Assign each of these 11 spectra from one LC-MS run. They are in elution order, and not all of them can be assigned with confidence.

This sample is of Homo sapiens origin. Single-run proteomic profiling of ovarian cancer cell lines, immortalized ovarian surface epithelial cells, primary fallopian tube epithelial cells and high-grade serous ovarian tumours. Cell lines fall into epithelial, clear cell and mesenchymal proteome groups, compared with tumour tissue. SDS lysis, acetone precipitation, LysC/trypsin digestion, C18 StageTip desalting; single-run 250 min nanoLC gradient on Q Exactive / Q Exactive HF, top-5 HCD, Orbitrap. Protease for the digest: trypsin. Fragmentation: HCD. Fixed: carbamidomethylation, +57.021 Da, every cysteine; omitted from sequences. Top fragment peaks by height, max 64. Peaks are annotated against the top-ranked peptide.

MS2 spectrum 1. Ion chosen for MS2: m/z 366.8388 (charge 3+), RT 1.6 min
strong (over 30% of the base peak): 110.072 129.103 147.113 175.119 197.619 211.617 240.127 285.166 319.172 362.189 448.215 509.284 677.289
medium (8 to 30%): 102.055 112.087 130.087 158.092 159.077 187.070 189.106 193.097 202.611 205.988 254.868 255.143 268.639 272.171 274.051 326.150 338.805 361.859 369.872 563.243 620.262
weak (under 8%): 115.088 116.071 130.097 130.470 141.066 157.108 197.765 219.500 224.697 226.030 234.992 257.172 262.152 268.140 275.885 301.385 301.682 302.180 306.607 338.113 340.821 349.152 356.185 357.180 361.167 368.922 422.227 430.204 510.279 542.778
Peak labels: immonium H 110.072; b_3++ 211.617; y_1+ 175.119; y_3+ 319.172; y_4+ 448.215; y_7+ 677.289; b_2+ 285.166; b_4++ 240.127; b_6++ 326.150; b_3-H2O++ 202.611; y_1-NH3+ 158.092; immonium E 102.055; y_5+ 563.243; int EG 187.070; int EG-CO 159.077; y_6+ 620.262; b_5++ 268.639; immonium R-NH3 112.087; y_4-H2O+ 430.204; b_2-NH3+ 268.140; b_3+ 422.227; a_2+ 257.172; prec-NH3+++ 361.167; y_1-H2O+ 157.108; y_2+ 262.152
Putative IDs:
1. RQHGGDEGSR | high
Chemical formula: C41H67N19O17 | Precursor neutral mass: 1097.495 Da

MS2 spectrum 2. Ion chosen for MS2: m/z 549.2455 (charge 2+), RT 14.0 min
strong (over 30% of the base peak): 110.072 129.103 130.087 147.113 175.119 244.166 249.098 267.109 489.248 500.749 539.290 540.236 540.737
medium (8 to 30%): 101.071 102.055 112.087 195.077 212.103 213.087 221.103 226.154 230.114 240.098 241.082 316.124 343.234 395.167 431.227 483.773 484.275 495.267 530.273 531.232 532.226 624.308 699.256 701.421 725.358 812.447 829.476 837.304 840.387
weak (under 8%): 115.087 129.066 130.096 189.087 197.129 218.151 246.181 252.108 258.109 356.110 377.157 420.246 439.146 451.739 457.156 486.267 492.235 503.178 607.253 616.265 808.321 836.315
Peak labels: y_1-H2O+ 129.103; prec-NH3++ 540.737; y_2+ 244.166; y_1+ 147.113; prec-H2O++ 540.236; immonium H 110.072; y_1-NH3+ 130.087; b_2-NH3+ 241.082; y_7+ 840.387; y_2-H2O+ 226.154; a_1+ 101.071; y_5+ 624.308; y_6+ 725.358; immonium E 102.055; a_2+ 230.114; b_2-H2O+ 240.098; y_4+ 495.267; b_7-NH3+ 837.304; b_6-H2O+ 699.256; b_2+ 258.109; int NH 252.108; b_3-NH3+ 356.110; b_7-H2O+ 836.315; b_4-NH3+ 457.156
Putative IDs:
1. QEDTENHPK | high
Chemical formula: C44H68N14O19 | Precursor neutral mass: 1096.476 Da

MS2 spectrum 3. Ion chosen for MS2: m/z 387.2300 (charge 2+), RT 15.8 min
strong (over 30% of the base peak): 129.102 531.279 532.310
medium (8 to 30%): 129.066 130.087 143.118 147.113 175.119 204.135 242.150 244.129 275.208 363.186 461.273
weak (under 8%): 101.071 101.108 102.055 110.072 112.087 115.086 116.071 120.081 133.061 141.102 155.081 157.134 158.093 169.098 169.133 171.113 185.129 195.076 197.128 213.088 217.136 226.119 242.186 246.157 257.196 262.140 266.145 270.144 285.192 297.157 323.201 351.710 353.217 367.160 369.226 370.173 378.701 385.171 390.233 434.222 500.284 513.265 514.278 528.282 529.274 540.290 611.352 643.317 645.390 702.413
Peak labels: y_1-H2O+ 129.102; y_5+ 532.310; y_1+ 147.113; y_2+ 275.208; y_4+ 461.273; b_3+ 242.150; y_1-NH3+ 130.087; b_2+ 129.066; y_7+ 702.413; a_2+ 101.071; y_6+ 645.390; y_7++ 351.710; y_2-H2O+ 257.196; y_3+ 390.233; immonium K 101.108; y_6++ 323.201
Putative IDs:
1. AGLAADKK | high
Chemical formula: C33H60N10O11 | Precursor neutral mass: 772.445 Da

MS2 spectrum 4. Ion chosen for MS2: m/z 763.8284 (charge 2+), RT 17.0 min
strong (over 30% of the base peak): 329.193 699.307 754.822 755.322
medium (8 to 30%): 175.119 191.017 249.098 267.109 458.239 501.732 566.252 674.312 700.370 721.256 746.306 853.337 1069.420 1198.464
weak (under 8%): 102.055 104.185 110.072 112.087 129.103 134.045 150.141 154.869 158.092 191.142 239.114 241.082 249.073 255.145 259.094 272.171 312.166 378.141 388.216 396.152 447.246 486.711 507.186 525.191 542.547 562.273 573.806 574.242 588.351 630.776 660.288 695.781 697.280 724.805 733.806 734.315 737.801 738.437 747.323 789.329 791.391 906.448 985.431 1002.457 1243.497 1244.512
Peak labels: prec-NH3++ 755.322; prec-H2O++ 754.822; y_12++ 699.307; y_3+ 329.193; y_6+ 674.312; b_2+ 267.109; y_10++ 566.252; b_7+ 853.337; y_4+ 458.239; b_10+ 1198.464; y_9++ 501.732; y_1+ 175.119; b_9+ 1069.420; b_2-H2O+ 249.098; y_3-NH3+ 312.166; y_11-NH3+ 1243.497; b_3-H2O+ 378.141; immonium H 110.072; b_3+ 396.152; y_11++ 630.776; y_9+ 1002.457; y_7+ 789.329; y_2-NH3+ 255.145; b_4-H2O+ 507.186; y_9-NH3+ 985.431; immonium R-NH3 112.087; a_2+ 239.114; int EE 259.094; b_4+ 525.191; a_1+ 102.055; y_1-NH3+ 158.092; y_2+ 272.171; int EE-H2O 241.082
Putative IDs:
1. EHEEGRDSEEGPR | high
Chemical formula: C59H91N21O27 | Precursor neutral mass: 1525.642 Da

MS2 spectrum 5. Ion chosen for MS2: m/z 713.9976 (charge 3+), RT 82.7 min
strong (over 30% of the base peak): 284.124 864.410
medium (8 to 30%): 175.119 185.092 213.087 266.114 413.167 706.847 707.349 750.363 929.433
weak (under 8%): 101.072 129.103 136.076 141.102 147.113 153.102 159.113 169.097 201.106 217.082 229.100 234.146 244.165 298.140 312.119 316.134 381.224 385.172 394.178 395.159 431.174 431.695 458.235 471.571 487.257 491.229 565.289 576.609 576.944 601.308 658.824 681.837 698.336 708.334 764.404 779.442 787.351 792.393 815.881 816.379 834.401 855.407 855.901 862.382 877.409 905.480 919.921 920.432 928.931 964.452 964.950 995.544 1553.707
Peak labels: y_17++ 864.410; b_3+ 284.124; b_4+ 413.167; y_14++ 13C 707.349; y_14++ 706.847; y_1+ 175.119; b_2+ 213.087; y_15++ 750.363; a_2+ 185.092; y_18++ 13C 929.433; b_3-H2O+ 266.114; y_19++ 13C 964.950; y_17-NH3++ 855.901; a_4+ 385.172; y_16++ 13C 816.379; y_18++ 928.931; y_16++ 815.881; y_19++ 964.452; int PAQ(+0.98) 298.140; int PA 169.097; int PMS 316.134; int PM 229.100; y_17-H2O++ 855.407; y_18-H2O++ 919.921; y_4+ 458.235; int PM-CO 201.106; y_11++ 565.289; b_4-H2O+ 395.159; y_14-NH3++ 698.336; int PA-CO 141.102; immonium Q 101.072
Putative IDs:
1. DPAQ(+0.98)PMSPGEATQSGARPADR | fairly high
Chemical formula: C86H138N28O34S | Precursor neutral mass: 2138.971 Da

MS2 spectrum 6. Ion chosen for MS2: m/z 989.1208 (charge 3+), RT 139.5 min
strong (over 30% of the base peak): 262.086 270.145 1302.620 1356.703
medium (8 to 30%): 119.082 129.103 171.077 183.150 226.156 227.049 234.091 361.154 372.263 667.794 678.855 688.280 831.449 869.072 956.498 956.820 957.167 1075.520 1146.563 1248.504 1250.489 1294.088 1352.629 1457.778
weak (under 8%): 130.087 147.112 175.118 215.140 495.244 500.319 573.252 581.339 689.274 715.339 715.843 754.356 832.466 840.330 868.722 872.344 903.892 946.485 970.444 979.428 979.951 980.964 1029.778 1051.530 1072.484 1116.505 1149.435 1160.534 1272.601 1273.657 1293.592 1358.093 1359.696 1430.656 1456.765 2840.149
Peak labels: b_2+ 262.086; y_12+ 1356.703; y_24++ 1302.620; b_3+ 361.154; b_12-H2O+ 1248.504; y_12++ 678.855; y_3+ 372.263; y_10+ 1146.563; y_24-NH3++ 1294.088; y_1-H2O+ 129.103; int PK 226.156; y_9+ 1075.520; a_2+ 234.091; y_7+ 831.449; y_24-H2O++ 1293.592; int PSTSAE 573.252; y_8+ 946.485; y_1+ 147.112; y_19-NH3++ 1072.484; y_1-NH3+ 130.087; y_20++ 1116.505; y_4+ 500.319
Putative IDs:
1. TCVPSTSAEDMSENVPIAEDTTEQPKK with an M+1 precursor | fairly high
Chemical formula: C121H198N32O50S2 | Precursor neutral mass: 2964.341 Da (M+1 peak)

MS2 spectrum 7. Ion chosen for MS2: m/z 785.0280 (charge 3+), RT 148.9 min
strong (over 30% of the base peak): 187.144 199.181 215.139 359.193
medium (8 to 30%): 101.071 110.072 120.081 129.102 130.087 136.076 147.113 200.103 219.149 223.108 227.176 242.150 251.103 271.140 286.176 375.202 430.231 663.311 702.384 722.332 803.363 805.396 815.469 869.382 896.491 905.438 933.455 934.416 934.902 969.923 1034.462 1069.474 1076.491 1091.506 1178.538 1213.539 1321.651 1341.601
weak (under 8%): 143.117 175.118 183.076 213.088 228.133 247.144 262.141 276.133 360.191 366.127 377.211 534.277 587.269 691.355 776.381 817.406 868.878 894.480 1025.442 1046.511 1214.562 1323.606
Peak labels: a_2+ 187.144; b_2+ 215.139; y_3+ 359.193; y_9+ 1076.491; y_11+ 1341.601; immonium Y 136.076; y_16++ 969.923; immonium Q 101.071; y_4+ 430.231; int AQ 200.103; y_1+ 147.113; y_1-H2O+ 129.102; y_15++ 934.416; y_18++ 1069.474; y_14++ 13C 869.382; y_6+ 722.332; b_3+ 286.176; int AQA 271.140; y_13++ 803.363; y_10+ 1213.539; y_1-NH3+ 130.087; immonium H 110.072; y_14++ 868.878; y_2+ 262.141; y_17-NH3++ 1025.442; int PD 213.088; y_11-H2O+ 1323.606
Putative IDs:
1. TLAQAMMYTQHPEQYEAPDK with an M+1 precursor | fairly high
Chemical formula: C102H154N26O34S2 | Precursor neutral mass: 2352.062 Da (M+1 peak)

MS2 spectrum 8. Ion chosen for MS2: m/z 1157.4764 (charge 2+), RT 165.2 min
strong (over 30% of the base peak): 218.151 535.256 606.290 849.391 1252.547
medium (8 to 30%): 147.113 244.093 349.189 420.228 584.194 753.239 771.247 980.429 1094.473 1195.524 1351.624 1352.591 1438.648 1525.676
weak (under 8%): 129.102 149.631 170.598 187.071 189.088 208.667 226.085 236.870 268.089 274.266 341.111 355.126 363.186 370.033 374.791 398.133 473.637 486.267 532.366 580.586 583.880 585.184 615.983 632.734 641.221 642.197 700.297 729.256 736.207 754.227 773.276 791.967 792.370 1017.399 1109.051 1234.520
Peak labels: y_12+ 1252.547; y_8+ 849.391; y_6+ 606.290; y_2+ 218.151; y_5+ 535.256; y_15+ 1525.676; y_13+ 1351.624; y_4+ 420.228; b_5-H2O+ 584.194; y_14+ 1438.648; y_10+ 1094.473; b_2+ 244.093; b_7-NH3+ 771.247; y_9+ 980.429; y_1+ 147.113; y_3+ 349.189; y_11+ 1195.524; b_2-H2O+ 226.085; y_12-H2O+ 1234.520; y_1-H2O+ 129.102; y_7+ 792.370; int GE 187.071; b_3-H2O+ 355.126; b_6-NH3+ 642.197; b_5-NH3+ 585.184; b_6-H2O+ 641.221
Putative IDs:
1. ENENDGESSVGTNMGWADAMAK with an M+1 precursor | fairly high
Chemical formula: C92H141N27O39S2 | Precursor neutral mass: 2312.938 Da (M+1 peak)

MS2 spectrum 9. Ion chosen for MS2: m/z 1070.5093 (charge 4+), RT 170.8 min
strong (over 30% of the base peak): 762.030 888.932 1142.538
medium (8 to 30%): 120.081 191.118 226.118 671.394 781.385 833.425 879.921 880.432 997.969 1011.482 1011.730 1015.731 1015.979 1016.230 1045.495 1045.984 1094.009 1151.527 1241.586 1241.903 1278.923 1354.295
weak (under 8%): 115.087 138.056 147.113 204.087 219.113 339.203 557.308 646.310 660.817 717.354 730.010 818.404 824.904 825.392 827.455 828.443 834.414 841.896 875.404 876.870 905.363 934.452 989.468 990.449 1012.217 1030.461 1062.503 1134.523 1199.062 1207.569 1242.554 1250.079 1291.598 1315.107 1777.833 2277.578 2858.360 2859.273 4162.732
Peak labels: y_20++ 1142.538; y_20+++ 762.030; y_38++++ 13C2 1016.230; y_38++++ 13C 1015.979; y_19++ 1094.009; immonium F 120.081; y_22-NH3++ 1241.586; y_38++++ 1015.731; a_2+ 191.118; b_20++ 997.969; y_36+++ 1278.923; y_18++ 1045.495; int PQL 339.203; b_8+ 827.455; y_11++ 646.310; y_11+ 1291.598; b_20-NH3++ 989.468; y_22++ 1250.079; b_2+ 219.113; b_5+ 557.308; y_1+ 147.113; b_15-NH3++ 717.354
Putative IDs:
1. AFPQLGGRPGPEGEGSLESQPPPLQTQACPESSCLREGEK with an M+1 precursor | medium
2. AFPQLGGRPGPEGEGSLESQ(+0.98)PPPLQTQACPESSCLREGEK | very low
Precursor neutral mass: 4278.008 Da (M+1 peak)

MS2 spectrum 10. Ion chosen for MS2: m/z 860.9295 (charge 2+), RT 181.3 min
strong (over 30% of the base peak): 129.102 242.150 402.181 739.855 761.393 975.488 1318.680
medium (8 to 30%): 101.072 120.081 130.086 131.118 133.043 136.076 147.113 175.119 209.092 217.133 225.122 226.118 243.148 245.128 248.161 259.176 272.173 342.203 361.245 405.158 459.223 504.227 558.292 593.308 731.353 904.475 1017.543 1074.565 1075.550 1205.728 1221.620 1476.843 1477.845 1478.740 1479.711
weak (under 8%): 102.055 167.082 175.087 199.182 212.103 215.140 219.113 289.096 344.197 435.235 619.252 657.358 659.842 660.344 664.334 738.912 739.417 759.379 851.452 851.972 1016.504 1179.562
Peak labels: y_7+ 761.393; y_12+ 1318.680; b_2+ 242.150; y_9+ 975.488; b_3+ 402.181; y_13++ 739.855; int CPF 405.158; immonium F 120.081; immonium C(cam) 133.043; int PAG 226.118; y_10+ 1074.565; int PF 245.128; b_2-NH3+ 225.122; y_11+ 1221.620; int PF-CO 217.133; y_2+ 272.173; y_1+ 175.119; int PFVD 459.223; immonium Y 136.076; int PFVDV 558.292; int CPFV 504.227; immonium Q 101.072; y_13-NH3++ 731.353; y_5+ 593.308; int PFV 344.197; int QC 289.096; y_3+ 435.235; y_6+ 664.334; y_12++ 13C 660.344; y_12++ 659.842
Putative IDs:
1. LQCPFVDVPAGTYPR with an M+1 precursor | fairly high
Chemical formula: C78H118N20O22S | Precursor neutral mass: 1719.844 Da (M+1 peak)

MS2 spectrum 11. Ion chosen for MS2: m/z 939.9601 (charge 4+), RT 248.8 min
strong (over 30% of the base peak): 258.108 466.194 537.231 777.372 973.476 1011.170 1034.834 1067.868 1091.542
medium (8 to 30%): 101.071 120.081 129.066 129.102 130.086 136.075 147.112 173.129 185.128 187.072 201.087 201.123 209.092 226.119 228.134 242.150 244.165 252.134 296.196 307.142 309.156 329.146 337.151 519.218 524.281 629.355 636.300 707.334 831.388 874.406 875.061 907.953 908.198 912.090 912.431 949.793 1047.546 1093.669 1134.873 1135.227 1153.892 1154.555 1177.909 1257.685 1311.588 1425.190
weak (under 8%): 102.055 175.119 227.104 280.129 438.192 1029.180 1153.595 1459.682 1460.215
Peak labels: y_28+++ 1034.834; b_6-H2O+ 537.231; b_5-H2O+ 466.194; y_29+++ 1067.868; y_30+++ 1091.542; int AGE 258.108; y_26+++ 973.476; y_27+++ 1011.170; y_13++ 777.372; b_4-H2O+ 337.151; b_7-H2O+ 636.300; y_24+++ 13C 912.431; int AGEA 329.146; y_25+++ 949.793; y_2+ 307.142; y_23+++ 874.406; int GE 187.072; y_20++ 1154.555; y_1+ 147.112; y_24+++ 912.090; y_22+++ 831.388; y_1-H2O+ 129.102; b_8-H2O+ 707.334; int AG 129.066; int AVA 242.150; int PAG 226.119; y_1-NH3+ 130.086; int AL 185.128; b_2-H2O+ 209.092; immonium Q 101.071; int EA 201.087; b_2+ 227.104; a_1+ 102.055; b_3-H2O+ 280.129; y_26++ 1459.682
Putative IDs:
1. EPAGEAVALALLESPRPEGGEEPPRPSPEETQQCK with an M+1 precursor | fairly high
Chemical formula: C159H255N45O58S | Precursor neutral mass: 3755.811 Da (M+1 peak)